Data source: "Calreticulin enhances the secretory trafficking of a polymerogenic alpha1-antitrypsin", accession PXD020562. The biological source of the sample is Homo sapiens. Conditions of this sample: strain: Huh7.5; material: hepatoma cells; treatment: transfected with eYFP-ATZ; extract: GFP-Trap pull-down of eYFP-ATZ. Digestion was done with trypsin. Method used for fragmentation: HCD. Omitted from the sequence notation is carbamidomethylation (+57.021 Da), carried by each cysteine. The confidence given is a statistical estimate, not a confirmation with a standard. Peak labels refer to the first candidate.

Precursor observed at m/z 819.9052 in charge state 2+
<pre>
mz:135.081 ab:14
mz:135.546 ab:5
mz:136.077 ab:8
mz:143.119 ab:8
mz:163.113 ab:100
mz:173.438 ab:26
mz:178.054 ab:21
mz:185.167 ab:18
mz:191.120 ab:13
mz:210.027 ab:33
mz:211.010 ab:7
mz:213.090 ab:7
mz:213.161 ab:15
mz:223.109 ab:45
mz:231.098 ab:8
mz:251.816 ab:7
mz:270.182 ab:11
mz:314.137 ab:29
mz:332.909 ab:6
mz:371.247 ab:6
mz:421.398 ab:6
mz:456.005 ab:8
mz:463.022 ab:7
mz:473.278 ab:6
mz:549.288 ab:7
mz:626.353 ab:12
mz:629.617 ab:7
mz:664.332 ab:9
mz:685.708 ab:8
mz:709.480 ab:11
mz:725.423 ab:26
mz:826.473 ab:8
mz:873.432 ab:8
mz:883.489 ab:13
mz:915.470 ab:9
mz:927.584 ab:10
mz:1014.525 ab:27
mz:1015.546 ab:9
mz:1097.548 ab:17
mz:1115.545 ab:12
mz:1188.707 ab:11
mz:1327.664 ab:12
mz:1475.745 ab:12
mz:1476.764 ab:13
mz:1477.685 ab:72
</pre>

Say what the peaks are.
mz,ion
223.11,y2
213.16,b2
270.18,b3
626.35,b6
725.42,b7
826.47,b8
883.49,b9
1014.53,b10
1327.66,b13-H2O
185.17,a2

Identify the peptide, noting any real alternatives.
1. IVGLDQVTGMTETAFG - 99%

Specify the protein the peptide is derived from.
Myosin-10 (MYH10, P35580), residues 625 to 640.

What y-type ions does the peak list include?
y2.

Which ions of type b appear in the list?
b2, b3, b6, b7, b8, b9 and b10.

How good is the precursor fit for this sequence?
The m/z calculates to 819.9058, so the error is -0.7 ppm.